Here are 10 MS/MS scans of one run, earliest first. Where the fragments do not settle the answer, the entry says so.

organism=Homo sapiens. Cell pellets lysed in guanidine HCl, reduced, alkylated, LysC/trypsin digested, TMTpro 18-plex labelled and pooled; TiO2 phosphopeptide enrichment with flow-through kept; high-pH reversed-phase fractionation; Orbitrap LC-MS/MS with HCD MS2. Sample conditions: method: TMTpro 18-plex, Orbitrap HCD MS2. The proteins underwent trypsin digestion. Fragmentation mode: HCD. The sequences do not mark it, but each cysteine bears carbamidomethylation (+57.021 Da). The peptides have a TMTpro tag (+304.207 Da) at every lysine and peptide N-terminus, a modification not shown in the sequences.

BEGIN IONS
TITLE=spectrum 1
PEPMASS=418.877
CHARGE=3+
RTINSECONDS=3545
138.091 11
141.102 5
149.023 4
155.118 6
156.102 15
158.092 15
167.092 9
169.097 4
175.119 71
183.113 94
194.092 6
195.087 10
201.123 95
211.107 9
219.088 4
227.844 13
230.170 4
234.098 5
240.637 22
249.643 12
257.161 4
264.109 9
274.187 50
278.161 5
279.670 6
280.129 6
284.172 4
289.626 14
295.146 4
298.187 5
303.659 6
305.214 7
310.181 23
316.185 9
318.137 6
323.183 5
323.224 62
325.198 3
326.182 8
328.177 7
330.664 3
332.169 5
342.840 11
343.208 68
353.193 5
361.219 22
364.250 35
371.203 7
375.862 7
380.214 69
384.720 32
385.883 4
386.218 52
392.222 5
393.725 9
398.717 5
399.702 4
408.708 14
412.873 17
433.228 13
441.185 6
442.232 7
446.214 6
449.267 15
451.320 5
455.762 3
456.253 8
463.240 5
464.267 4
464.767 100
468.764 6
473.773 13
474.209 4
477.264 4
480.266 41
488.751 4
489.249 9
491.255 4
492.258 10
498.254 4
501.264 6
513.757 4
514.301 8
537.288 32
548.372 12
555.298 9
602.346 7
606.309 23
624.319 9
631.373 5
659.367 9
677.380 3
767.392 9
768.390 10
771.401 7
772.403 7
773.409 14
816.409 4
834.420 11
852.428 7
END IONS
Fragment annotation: 158.092: y1-NH3, 175.119: y1, 240.637: y4-H3PO4++, 257.161: y2-NH3, 274.187: y2, 289.626: y4++, 305.214: tag ion, 318.137: y5++, 343.208: y3-H3PO4, 386.218: p-H3PO4+++, 398.717: b5-H2O++, 412.873: p-H2O+++, 441.185: y3, 442.232: b6-H3PO4++, 480.266: y4-H3PO4, 537.288: y5-H3PO4, 602.346: b3-H2O, 624.319: y6-H3PO4, 659.367: b4-H2O, 677.380: b4
Hits:
1) EVSGHS[Phospho]VR (prob. 0.99)
Elemental formula: C43[13C]7H85N14[15N]2O19P
Bond coverage: 5 of 7
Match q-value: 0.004

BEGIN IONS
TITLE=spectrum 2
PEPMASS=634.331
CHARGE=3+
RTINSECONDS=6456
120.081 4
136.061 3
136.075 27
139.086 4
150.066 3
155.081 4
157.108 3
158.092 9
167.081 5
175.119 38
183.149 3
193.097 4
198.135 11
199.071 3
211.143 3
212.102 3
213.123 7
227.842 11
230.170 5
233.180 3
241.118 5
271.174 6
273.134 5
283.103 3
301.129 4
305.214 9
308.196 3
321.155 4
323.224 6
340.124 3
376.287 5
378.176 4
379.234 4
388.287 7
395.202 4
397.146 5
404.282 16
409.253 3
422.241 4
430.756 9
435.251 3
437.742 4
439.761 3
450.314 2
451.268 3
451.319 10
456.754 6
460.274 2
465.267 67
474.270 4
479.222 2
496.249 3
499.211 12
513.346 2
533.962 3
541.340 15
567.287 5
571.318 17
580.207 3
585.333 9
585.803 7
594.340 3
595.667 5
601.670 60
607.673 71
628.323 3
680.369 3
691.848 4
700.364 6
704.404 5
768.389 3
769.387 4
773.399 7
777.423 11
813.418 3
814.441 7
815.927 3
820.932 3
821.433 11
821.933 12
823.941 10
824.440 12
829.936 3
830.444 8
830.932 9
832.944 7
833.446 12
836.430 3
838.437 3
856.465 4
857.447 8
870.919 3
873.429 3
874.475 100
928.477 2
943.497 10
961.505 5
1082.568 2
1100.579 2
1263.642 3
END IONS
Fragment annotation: 136.075: imm(Y), 157.108: y1-H2O, 158.092: y1-NH3, 175.119: y1, 183.149: int(PL-CO), 211.143: int(PL), 271.174: b2++, 273.134: int(HY-CO), 301.129: int(HY), 305.214: tag ion, 308.196: int(PPL), 321.155: y2-NH3, 376.287: a1, 378.176: y3-NH3, 379.234: int(PPLA), 395.202: y3, 404.282: b1, 422.241: b4-NH3++, 430.756: b4++, 437.742: y8++, 465.267: b5-H3PO4++, 479.222: y4-NH3, 496.249: y4, 513.346: a2, 541.340: b2, 567.287: y5, 601.670: p-H3PO4+++, 628.323: p-H2O+++, 680.369: y6, 700.364: y12-H3PO4++, 704.404: b3, 773.399: b11-H2O++, 777.423: y7, 856.465: y8-H2O, 857.447: y8-NH3, 874.475: y8, 943.497: y9-H3PO4
Hits:
1) VHYRS[Phospho]PPLATGYR (prob. 0.99)
Elemental formula: C77[13C]7H131N22[15N]2O24P
Bond coverage: 11 of 12
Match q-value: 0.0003

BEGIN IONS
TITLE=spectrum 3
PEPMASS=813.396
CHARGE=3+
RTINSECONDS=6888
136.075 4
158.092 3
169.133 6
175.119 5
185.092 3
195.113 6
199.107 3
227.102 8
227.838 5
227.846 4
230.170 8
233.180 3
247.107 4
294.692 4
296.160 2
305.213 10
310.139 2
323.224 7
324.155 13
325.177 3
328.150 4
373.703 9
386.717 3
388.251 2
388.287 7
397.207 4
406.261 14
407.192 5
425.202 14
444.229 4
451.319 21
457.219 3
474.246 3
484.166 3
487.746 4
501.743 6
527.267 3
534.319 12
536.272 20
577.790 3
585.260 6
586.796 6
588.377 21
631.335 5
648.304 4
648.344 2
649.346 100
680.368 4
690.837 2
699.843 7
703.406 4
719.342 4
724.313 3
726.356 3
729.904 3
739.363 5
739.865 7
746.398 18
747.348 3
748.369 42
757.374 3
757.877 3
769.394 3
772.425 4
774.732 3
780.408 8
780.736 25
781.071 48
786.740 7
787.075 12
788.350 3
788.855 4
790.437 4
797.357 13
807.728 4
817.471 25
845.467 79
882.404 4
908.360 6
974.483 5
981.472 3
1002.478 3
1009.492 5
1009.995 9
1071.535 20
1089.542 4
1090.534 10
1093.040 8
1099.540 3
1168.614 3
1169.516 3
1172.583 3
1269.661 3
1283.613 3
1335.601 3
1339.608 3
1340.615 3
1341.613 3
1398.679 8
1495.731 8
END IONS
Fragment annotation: 185.092: int(PS), 195.113: int(PP), 199.107: int(TP), 227.102: int(PE), 294.692: y2++, 305.213: tag ion, 310.139: int(PET-H2O), 324.155: int(PPE), 328.150: int(PET), 386.717: y4-H3PO4++, 406.261: b1, 425.202: int(PPET), 444.229: y5-H3PO4++, 451.319: y1, 487.746: y6-H3PO4++, 534.319: b2, 536.272: y7-H3PO4++, 585.260: y7++, 586.796: y8-H3PO4++, 588.377: y2, 631.335: b3-H2O, 649.346: b3, 699.843: y10-H3PO4++, 703.406: y3, 746.398: b4, 748.369: y11-H3PO4++, 772.425: y4-H3PO4, 780.736: p-H3PO4+++, 781.071: p-H3PO4+++ isotope, 788.350: y11-H2O++, 788.855: y11-H2O++ isotope, 797.357: y11++, 817.471: a5, 845.467: b5, 974.483: y6-H3PO4, 1071.535: y7-H3PO4, 1168.614: b8, 1169.516: y7, 1172.583: y8-H3PO4, 1269.661: b9, 1398.679: y10-H3PO4, 1495.731: y11-H3PO4
Hits:
1) TQDPVPPETPSDS[Phospho]DHK (prob. 0.90)
2) TQDPVPPETPS[Phospho]DSDHK (prob. 0.10)
Elemental formula: C89[13C]14H163N22[15N]4O39P
Bond coverage: 10 of 15

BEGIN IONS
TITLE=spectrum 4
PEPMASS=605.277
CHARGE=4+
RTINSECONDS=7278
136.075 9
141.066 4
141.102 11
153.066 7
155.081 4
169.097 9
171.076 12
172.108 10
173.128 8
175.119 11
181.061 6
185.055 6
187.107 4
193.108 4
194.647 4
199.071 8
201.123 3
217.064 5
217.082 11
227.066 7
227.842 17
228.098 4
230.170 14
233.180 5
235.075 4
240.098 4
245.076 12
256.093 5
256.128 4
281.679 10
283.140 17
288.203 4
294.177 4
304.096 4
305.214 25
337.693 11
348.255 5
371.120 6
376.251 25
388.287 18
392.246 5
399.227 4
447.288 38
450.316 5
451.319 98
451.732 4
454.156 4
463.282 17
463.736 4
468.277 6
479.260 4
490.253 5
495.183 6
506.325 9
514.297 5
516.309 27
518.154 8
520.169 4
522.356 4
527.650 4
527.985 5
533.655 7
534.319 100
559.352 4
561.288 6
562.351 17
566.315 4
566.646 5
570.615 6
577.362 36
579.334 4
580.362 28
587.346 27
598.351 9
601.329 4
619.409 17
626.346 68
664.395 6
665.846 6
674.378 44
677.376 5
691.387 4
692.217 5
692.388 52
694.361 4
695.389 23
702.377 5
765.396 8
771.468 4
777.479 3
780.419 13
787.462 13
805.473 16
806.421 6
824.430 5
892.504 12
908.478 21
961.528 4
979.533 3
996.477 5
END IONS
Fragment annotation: 173.128: int(SI-CO), 201.123: int(SI), 217.064: int(SM[Oxidation]-H2O), 217.082: int(DE-CO), 227.066: int(DE-H2O), 235.075: int(SM[Oxidation]), 245.076: int(DE), 281.679: y2-H2O++, 305.214: tag ion, 348.255: a1, 376.251: b1, 447.288: b2, 451.319: y1, 506.325: a3, 516.309: b3-H2O, 534.319: b3, 562.351: y2-H2O, 580.362: y2, 587.346: b4-H2O, 664.395: a5, 674.378: b5-H2O, 677.376: y3-H2O, 692.388: b5, 695.389: y3, 777.479: a6, 787.462: b6-H2O, 805.473: b6, 806.421: y4-H2O, 824.430: y4, 892.504: b7, 961.528: b8-H2O, 979.533: b8, 996.477: y6
Hits:
1) AASASISSM[Oxidation]S[Phospho]EGDEDEK (prob. 0.80)
2) AASASISS[Phospho]M[Oxidation]SEGDEDEK (prob. 0.20)

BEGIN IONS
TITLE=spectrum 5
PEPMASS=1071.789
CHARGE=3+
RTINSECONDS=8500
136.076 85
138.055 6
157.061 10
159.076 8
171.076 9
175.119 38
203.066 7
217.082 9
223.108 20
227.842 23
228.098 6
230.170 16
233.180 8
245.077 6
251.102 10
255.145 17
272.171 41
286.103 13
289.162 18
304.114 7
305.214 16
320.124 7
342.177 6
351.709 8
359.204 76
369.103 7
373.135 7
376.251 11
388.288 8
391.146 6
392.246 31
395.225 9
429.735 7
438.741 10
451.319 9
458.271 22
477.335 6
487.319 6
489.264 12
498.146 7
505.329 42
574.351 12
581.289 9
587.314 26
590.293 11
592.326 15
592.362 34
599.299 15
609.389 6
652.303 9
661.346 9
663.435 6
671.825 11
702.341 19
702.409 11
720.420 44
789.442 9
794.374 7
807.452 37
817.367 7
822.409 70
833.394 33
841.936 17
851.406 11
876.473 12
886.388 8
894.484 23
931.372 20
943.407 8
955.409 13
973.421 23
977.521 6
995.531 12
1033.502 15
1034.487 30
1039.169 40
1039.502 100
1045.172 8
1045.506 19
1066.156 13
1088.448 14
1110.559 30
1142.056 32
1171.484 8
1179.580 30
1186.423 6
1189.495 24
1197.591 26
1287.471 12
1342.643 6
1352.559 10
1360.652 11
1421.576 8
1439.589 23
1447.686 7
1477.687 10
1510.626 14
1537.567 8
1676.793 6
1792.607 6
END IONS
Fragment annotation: 136.076: imm(Y), 159.076: int(SA), 175.119: y1, 203.066: int(DS), 217.082: int(TD), 223.108: int(SY-CO), 245.077: int(DE), 251.102: int(SY), 255.145: y2-NH3, 272.171: y2, 286.103: int(STD-H2O), 304.114: int(STD), 305.214: tag ion, 342.177: y3-NH3, 359.204: y3, 391.146: int(SSTD), 392.246: b1, 458.271: y4, 477.335: a2, 487.319: b2-H2O, 505.329: b2, 574.351: b3-H2O, 587.314: y5, 592.362: b3, 702.341: y6, 702.409: b4-H2O, 720.420: b4, 789.442: b5-H2O, 807.452: b5, 817.367: y7, 876.473: b6-H2O, 886.388: y8-H3PO4, 894.484: b6, 973.421: y9-H3PO4, 977.521: b7-H2O, 995.531: b7, 1088.448: y10-H3PO4, 1110.559: b8, 1179.580: b9-H2O, 1186.423: y10, 1189.495: y11-H3PO4, 1197.591: b9, 1287.471: y11, 1342.643: b10-H2O, 1352.559: y12-H3PO4, 1360.652: b10, 1439.589: y13-H3PO4, 1447.686: b11, 1510.626: y14-H3PO4, 1537.567: y13, 1676.793: b14
Hits:
1) SISQSSTDSYSSAASYTDSS[Phospho]DDEVSPR (prob. 0.90)
2) SISQSSTDSYSSAASYTDS[Phospho]SDDEVSPR (prob. 0.05)
Elemental formula: C121[13C]7H199N32[15N]2O60P
Bond coverage: 21 of 26

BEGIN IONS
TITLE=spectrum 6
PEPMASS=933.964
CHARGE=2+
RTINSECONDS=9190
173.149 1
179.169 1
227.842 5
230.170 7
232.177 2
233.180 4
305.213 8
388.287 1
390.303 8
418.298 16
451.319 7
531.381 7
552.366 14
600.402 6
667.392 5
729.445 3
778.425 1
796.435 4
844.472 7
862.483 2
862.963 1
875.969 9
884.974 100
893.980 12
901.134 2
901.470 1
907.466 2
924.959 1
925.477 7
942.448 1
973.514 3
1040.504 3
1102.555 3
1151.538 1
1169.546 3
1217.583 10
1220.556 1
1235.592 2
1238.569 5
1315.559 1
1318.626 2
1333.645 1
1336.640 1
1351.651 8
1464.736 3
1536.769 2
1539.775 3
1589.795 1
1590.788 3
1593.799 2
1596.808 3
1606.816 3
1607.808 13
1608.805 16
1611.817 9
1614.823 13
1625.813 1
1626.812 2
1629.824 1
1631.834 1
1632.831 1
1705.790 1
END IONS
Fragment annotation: 305.213: tag ion, 390.303: a1, 418.298: b1, 451.319: y1, 552.366: y2, 667.392: y3, 778.425: y4-H2O, 796.435: y4, 884.974: p-H3PO4++, 924.959: p-H2O++, 973.514: b6-H3PO4, 1102.555: b7-H3PO4, 1217.583: b8-H3PO4, 1315.559: b8, 1318.626: b9-H3PO4, 1351.651: y9-H3PO4
Hits:
1) IS[Phospho]EEDLEDTK (prob. 0.40)
2) IS[Phospho]EEDELDTK (prob. 0.35)

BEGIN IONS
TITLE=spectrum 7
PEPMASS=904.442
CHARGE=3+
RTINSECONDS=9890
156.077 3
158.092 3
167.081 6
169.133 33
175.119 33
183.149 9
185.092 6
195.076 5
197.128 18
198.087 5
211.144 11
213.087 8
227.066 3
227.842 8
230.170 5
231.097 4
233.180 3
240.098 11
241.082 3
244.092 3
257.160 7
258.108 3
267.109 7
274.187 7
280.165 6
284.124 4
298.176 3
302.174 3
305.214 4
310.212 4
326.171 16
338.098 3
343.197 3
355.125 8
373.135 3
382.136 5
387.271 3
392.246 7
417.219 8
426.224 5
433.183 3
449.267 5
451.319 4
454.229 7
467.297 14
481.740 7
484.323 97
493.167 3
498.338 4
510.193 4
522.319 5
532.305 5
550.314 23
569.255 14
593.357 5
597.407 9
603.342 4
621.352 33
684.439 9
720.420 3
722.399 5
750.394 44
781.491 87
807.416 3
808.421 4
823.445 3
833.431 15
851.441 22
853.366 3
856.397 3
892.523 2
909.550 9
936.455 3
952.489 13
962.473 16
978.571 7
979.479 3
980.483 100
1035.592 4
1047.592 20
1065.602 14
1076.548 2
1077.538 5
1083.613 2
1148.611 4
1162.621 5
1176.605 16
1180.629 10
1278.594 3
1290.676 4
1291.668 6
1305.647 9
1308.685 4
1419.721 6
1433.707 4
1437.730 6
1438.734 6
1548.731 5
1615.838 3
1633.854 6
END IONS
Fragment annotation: 158.092: y1-NH3, 167.081: int(PS-H2O), 169.133: int(PV-CO), 175.119: y1, 183.149: int(LP-CO), 185.092: int(PS), 197.128: int(PV), 211.144: int(LP), 213.087: int(ET-H2O), 231.097: int(ET), 240.098: int(EQ-H2O), 244.092: int(QD), 257.160: y2-NH3, 258.108: int(EQ), 274.187: y2, 280.165: int(PSL-H2O), 298.176: int(PSL), 305.214: tag ion, 310.212: int(PLV), 326.171: int(EPV), 355.125: int(EQD-H2O), 373.135: int(EQD), 387.271: y3, 392.246: b1, 449.267: b2, 454.229: int(PVEQ), 467.297: y4-NH3, 484.323: y4, 522.319: a3, 532.305: b3-H2O, 550.314: b3, 569.255: int(PVEQD), 593.357: a4, 597.407: y5, 603.342: b4-H2O, 621.352: b4, 684.439: y6, 722.399: a5, 750.394: b5, 781.491: y7, 823.445: a6, 833.431: b6-H2O, 851.441: b6, 892.523: y8-NH3, 909.550: y8, 952.489: a7, 962.473: b7-H2O, 978.571: y9-H3PO4, 980.483: b7, 1065.602: y10-H3PO4, 1076.548: y9, 1077.538: b8, 1148.611: a9, 1176.605: b9, 1180.629: y11-H3PO4, 1305.647: b10, 1308.685: y12-H3PO4, 1433.707: b11, 1437.730: y13-H3PO4, 1438.734: y13-H3PO4 isotope, 1548.731: b12, 1633.854: y15-H3PO4
Hits:
1) SGTAETEPVEQDSS[Phospho]QPSLPLVR (prob. 0.98)
Elemental formula: C105[13C]7H185N28[15N]2O45P
Bond coverage: 21 of 21
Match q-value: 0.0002

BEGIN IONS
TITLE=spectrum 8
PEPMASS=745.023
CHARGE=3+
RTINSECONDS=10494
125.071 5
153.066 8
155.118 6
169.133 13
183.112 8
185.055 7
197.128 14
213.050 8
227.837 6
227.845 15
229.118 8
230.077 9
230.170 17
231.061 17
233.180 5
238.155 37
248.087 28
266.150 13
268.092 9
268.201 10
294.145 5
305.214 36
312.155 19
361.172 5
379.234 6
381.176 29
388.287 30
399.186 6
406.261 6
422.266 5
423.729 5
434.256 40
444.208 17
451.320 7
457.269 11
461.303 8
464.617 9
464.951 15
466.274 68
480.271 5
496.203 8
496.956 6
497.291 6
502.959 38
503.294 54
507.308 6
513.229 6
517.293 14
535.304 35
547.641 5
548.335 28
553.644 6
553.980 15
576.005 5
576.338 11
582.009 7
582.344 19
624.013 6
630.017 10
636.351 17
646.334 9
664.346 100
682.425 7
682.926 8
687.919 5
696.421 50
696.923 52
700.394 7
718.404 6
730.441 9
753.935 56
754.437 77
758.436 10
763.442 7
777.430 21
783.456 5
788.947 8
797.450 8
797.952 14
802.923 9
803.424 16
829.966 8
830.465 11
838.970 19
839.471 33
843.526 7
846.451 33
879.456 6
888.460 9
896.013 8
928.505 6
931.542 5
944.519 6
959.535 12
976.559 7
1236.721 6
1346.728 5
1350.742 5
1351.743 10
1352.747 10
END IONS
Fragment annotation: 230.077: y2-H2O, 231.061: y2-NH3, 248.087: y2, 305.214: tag ion, 361.172: y3, 406.261: a1, 434.256: b1, 444.208: y4-H2O, 507.308: a2, 517.293: b2-H2O, 535.304: b2, 636.351: a3, 646.334: b3-H2O, 664.346: b3, 696.421: b7-H3PO4++, 696.923: b7-H3PO4++ isotope, 753.935: b8-H3PO4++, 754.437: b8-H3PO4++ isotope, 777.430: b4, 802.923: b8++, 803.424: b8++ isotope, 846.451: b5-H3PO4, 959.535: b6-H3PO4
Hits:
1) ETEIS[Phospho]LKDS[Phospho]TLDN (prob. 0.60)
2) ETEIS[Phospho]LKDST[Phospho]LDN (prob. 0.40)

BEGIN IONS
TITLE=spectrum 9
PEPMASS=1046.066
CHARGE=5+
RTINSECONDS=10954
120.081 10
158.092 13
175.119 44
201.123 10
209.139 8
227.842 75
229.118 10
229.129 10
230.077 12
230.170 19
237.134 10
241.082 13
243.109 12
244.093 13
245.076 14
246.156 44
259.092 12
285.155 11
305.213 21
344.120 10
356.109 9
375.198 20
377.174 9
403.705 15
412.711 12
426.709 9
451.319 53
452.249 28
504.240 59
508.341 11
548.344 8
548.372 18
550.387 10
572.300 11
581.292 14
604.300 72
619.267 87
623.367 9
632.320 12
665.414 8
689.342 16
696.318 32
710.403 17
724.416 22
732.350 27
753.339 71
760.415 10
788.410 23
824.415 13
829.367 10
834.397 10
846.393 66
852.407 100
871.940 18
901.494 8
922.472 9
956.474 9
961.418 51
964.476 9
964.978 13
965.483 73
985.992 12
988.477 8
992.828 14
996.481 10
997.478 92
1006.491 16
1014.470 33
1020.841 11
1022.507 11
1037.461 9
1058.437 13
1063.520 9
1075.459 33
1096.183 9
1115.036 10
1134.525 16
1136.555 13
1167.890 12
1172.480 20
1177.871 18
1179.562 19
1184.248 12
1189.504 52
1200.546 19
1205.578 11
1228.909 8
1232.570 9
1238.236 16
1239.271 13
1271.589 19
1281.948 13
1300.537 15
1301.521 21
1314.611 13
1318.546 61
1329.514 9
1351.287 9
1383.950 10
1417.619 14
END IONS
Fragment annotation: 158.092: y1-NH3, 175.119: y1, 229.129: y2-NH3, 243.109: int(GNA), 246.156: y2, 285.155: int(LGN), 305.213: tag ion, 344.120: int(NND), 375.198: y3, 452.249: b1, 504.240: y4, 581.292: b2, 619.267: y5, 732.350: y6, 829.367: y7-NH3, 834.397: b5-NH3, 846.393: y7, 961.418: y8, 1058.437: y9-NH3, 1075.459: y9, 1172.480: y10-NH3, 1189.504: y10, 1300.537: y11-H2O, 1301.521: y11-NH3, 1318.546: y11, 1417.619: y12
Hits:
1) M[Oxidation]ENGVLGNALEGVHVEEEEGEKT[Phospho]EDES[Phospho]LVENNDNIDEEAR (prob. 0.90)
Elemental formula: C196[13C]14H337N53[15N]4O91P2S
Bond coverage: 14 of 39
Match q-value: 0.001

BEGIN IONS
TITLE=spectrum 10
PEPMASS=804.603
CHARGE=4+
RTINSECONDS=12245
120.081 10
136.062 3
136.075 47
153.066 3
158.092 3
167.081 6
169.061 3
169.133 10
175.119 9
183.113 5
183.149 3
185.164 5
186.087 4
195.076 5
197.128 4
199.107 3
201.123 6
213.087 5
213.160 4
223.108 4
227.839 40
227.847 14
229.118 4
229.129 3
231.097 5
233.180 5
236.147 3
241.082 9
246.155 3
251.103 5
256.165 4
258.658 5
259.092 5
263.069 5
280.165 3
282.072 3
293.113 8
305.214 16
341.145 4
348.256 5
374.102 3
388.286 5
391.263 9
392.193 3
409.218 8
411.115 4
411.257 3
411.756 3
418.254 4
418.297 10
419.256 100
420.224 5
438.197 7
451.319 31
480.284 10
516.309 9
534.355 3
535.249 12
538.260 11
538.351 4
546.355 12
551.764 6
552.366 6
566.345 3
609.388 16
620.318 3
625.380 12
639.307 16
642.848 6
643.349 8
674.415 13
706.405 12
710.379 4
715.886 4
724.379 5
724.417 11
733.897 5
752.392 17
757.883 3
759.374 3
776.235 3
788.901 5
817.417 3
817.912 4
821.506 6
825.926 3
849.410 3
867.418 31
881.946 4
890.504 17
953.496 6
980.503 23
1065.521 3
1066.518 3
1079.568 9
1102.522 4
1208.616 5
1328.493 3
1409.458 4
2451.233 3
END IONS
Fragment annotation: 136.075: imm(Y), 158.092: y1-NH3, 175.119: y1, 229.129: y2-NH3, 246.155: y2, 305.214: tag ion, 341.145: int(PQD), 391.263: a1, 392.193: y3-NH3, 409.218: y3, 419.256: b1, 420.224: int(PPPQ), 438.197: int(PPQD), 516.309: b2, 535.249: int(PPPQD), 538.260: y4, 639.307: y5, 752.392: y6, 849.410: y7-H2O, 867.418: y7, 953.496: b6, 980.503: y8, 1079.568: y9, 1208.616: y10
Hits:
1) NPPPQDY[Phospho]ESDDDSYEVLDLTEYAR (prob. 0.30)
2) NPPPQDYES[Phospho]DDDSYEVLDLTEYAR (prob. 0.25)
3) NPPPQDYESDDDS[Phospho]YEVLDLTEYAR (prob. 0.25)
4) NPPPQDYESDDDSY[Phospho]EVLDLTEYAR (prob. 0.15)